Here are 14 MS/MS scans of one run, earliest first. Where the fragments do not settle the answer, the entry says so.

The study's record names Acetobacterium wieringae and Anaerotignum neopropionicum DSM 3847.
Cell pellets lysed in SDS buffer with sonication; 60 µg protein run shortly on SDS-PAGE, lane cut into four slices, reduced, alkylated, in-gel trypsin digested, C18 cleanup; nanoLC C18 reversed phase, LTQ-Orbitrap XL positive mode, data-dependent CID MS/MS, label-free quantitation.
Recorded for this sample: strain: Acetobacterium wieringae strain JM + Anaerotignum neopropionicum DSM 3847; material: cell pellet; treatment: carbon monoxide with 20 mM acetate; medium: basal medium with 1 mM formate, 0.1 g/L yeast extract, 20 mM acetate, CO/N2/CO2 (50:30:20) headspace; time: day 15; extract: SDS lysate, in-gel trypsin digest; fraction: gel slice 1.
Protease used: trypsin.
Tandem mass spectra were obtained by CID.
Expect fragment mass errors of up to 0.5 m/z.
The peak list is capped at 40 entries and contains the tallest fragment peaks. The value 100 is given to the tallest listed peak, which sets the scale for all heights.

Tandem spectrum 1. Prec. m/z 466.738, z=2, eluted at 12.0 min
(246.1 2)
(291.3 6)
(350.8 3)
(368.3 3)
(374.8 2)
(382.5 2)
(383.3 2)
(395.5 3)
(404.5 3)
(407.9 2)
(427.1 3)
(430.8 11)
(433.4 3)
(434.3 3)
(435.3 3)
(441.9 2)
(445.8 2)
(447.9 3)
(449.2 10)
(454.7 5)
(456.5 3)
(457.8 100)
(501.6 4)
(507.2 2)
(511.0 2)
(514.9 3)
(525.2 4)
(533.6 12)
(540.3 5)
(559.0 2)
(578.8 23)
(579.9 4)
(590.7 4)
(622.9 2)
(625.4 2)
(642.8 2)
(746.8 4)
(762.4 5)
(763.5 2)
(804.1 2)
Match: QAAEELGSK (confidence 55%); else another sequence or form (confidence 45%)
Assigned peaks: y3 (291.3) | y4 (404.5) | y5 (533.6) | b4-NH3 (383.3) | prec-H2O^2 (457.8)

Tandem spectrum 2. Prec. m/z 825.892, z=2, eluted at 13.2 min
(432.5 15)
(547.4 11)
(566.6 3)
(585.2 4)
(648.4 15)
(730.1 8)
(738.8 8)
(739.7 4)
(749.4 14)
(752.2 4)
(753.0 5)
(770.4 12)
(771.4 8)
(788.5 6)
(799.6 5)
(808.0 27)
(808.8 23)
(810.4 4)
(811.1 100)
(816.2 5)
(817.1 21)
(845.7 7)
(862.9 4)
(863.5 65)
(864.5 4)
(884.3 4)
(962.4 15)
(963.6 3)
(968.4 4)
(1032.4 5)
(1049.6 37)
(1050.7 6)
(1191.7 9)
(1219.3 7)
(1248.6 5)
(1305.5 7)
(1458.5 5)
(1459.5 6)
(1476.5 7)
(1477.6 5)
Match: not identified

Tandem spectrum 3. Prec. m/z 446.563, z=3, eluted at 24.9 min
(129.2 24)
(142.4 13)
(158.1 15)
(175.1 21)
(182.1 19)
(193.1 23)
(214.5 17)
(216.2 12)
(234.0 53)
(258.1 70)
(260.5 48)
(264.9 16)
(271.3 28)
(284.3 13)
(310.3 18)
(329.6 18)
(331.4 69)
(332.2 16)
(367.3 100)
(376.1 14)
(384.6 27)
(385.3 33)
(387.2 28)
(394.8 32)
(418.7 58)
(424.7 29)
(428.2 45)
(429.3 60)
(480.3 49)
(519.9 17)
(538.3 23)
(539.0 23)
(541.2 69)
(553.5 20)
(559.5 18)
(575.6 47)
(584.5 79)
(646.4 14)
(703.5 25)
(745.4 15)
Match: no reliable match

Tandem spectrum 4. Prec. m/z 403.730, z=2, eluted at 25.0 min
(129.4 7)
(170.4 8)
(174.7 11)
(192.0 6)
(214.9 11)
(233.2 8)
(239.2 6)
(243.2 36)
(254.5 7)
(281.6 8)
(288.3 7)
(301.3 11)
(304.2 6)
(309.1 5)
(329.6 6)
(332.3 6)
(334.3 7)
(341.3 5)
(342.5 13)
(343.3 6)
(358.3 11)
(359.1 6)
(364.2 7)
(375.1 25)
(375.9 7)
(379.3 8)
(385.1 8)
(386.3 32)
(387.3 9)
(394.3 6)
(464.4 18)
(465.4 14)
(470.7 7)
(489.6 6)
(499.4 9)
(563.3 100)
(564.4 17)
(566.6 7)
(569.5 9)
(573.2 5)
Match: unidentified

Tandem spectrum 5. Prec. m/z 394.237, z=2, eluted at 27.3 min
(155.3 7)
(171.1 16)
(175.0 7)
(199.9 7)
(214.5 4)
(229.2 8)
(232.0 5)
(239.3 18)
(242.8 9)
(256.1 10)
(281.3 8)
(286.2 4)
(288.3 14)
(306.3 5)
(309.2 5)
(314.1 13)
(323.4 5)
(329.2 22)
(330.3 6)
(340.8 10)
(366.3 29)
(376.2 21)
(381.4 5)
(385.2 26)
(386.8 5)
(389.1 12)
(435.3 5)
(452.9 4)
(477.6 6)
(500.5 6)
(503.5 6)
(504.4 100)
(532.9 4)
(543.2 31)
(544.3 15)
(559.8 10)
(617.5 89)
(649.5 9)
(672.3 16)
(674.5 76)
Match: LGLDTLR (confidence 95%)
Assigned peaks: y1 (175.0) | y2 (288.3) | y3 (389.1) | y4 (504.4) | y5 (617.5) | y6 (674.5) | b2 (171.1) | b5 (500.5) | b4-H2O (381.4) | a3 (256.1) | prec-H2O^2 (385.2)

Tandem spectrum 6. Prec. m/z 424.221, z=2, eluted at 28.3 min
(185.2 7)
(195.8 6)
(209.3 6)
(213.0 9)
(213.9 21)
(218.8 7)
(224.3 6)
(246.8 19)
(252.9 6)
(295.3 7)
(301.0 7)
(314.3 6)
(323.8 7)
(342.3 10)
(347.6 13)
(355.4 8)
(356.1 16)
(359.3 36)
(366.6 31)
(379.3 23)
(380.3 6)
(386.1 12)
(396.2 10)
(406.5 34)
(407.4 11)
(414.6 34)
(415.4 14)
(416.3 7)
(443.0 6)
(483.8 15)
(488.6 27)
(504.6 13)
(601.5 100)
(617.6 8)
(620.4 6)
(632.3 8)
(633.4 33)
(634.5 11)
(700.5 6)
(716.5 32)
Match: MDLEALR (confidence 70%); else another sequence or form (confidence 30%)
Assigned peaks: y3 (359.3) | y4 (488.6) | y5 (601.5) | y6 (716.5) | b3-H2O or y3-NH3 (342.3)

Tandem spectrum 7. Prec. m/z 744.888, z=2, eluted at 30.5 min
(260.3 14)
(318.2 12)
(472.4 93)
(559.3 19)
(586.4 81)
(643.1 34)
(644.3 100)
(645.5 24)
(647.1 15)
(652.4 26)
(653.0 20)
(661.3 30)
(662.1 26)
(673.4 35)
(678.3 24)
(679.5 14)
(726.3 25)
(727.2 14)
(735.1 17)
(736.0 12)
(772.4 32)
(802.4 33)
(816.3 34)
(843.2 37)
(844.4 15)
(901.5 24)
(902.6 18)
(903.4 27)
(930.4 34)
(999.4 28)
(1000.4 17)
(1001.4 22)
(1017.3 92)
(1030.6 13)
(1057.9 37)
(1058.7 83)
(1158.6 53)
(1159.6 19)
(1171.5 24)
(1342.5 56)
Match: no confident match

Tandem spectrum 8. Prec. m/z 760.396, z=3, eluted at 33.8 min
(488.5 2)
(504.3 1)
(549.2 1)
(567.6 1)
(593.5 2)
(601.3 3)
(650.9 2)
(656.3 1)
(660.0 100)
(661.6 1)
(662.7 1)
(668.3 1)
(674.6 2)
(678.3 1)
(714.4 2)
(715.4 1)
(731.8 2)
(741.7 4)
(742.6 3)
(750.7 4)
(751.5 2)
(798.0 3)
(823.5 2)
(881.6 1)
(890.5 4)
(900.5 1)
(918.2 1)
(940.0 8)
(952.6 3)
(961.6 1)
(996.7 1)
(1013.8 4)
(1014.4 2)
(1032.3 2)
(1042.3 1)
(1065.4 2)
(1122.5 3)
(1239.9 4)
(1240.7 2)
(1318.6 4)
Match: TDAIVNAANTSLLGGGGVDGAIHR (confidence 90%)
Assigned peaks: y19^2 (890.5) | y20^2 (940.0)

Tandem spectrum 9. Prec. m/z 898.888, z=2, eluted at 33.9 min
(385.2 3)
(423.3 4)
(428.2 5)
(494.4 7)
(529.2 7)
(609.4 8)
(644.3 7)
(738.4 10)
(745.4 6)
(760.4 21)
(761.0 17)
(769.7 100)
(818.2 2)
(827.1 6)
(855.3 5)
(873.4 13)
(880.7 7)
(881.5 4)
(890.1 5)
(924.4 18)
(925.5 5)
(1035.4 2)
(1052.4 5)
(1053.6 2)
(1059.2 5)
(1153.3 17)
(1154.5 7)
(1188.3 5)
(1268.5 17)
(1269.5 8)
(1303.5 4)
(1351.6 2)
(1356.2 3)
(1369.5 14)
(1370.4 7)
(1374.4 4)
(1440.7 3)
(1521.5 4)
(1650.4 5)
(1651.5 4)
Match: unassigned

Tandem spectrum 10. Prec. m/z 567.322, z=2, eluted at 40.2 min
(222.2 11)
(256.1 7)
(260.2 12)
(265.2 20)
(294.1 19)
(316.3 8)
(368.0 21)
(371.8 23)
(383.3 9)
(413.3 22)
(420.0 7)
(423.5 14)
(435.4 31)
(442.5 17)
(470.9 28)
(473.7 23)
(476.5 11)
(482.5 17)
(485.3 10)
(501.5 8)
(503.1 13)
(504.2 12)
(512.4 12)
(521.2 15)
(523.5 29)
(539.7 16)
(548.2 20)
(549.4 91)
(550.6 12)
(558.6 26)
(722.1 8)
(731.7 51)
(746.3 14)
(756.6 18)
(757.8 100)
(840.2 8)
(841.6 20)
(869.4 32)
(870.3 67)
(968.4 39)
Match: unassigned

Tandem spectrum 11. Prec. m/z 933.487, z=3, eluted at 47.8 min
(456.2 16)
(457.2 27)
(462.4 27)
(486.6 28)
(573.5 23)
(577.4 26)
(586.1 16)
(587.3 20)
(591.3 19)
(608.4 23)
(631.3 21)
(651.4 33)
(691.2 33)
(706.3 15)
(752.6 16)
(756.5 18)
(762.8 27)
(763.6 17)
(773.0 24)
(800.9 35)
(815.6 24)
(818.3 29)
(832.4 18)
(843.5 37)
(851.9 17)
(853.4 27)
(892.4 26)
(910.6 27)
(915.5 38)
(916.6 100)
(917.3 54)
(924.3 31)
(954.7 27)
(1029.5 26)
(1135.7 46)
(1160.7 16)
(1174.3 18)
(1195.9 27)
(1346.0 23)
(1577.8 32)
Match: unassigned

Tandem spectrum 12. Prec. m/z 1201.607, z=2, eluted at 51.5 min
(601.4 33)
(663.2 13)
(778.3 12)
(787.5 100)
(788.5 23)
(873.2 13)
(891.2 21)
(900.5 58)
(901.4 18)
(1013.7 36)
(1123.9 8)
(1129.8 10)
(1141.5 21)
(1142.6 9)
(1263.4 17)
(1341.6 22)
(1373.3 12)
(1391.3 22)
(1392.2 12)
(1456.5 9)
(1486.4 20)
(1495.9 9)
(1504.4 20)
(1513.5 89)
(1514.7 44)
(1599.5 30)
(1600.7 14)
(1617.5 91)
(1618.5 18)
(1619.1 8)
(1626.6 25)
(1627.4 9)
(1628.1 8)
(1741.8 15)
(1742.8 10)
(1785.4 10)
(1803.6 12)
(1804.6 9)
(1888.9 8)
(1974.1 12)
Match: unknown

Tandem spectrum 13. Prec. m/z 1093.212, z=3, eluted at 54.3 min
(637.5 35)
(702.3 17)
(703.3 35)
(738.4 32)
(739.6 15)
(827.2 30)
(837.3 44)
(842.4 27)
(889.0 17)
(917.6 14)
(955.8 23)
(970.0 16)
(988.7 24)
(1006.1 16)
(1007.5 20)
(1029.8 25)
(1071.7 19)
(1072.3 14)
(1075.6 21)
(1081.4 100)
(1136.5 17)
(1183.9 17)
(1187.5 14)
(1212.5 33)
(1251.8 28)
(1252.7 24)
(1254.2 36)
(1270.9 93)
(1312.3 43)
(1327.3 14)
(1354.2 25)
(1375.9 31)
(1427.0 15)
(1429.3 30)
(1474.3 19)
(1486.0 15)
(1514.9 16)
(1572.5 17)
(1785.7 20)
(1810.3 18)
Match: KILAETPDTNGSLGC[+57.0215]AISEAIEVAVTTDNC[+57.0215]K (confidence 90%)
Assigned peaks: y5 (637.5) | y6 (738.4) | y7 (837.3) | y9 (1007.5) | y10 (1136.5) | y27^2 (1427.0) | b21^2 (1071.7) | b25^2 (1270.9) | b28^2 (1429.3) | y24-H2O^2 (1254.2) | b20-H2O^2 (1006.1) | y6 13C (739.6)

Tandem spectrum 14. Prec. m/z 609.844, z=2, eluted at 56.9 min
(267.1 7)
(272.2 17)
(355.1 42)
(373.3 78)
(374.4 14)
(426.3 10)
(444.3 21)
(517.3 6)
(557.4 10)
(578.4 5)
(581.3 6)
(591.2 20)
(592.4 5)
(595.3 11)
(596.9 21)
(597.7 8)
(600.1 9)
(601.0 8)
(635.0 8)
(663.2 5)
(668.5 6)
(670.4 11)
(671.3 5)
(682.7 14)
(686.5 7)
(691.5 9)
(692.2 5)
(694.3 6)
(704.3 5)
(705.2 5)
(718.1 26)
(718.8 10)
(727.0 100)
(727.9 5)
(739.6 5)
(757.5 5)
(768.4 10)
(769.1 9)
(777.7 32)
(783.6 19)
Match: unknown